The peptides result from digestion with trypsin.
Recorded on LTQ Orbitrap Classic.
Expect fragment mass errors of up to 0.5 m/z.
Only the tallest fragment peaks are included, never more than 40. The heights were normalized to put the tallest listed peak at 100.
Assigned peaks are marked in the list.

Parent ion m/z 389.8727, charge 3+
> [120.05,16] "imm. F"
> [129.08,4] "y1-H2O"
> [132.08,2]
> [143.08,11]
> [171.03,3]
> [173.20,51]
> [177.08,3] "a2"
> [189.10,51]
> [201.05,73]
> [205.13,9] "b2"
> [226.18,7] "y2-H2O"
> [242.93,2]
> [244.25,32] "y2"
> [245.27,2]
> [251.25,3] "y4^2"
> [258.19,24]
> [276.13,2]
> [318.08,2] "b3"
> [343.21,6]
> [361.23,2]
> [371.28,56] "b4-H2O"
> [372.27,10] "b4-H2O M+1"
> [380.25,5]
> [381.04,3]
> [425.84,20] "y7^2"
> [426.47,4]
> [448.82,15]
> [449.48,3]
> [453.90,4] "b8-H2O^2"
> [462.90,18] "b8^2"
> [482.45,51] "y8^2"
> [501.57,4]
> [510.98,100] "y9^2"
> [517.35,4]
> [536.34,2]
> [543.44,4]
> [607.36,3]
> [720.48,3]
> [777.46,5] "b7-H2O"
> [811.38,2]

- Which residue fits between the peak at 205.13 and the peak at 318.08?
  Spacing 112.95 -> leucine or isoleucine (L/I), residue mass 113.08.

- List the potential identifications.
  FGIAYDKEPK (prob. 0.99)

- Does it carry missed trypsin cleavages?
  The sequence shows 1: after K7.

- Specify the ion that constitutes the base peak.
  m/z 510.98 corresponds to y9^2, i.e. the last 9 residues (GIAYDKEPK), charge 2+.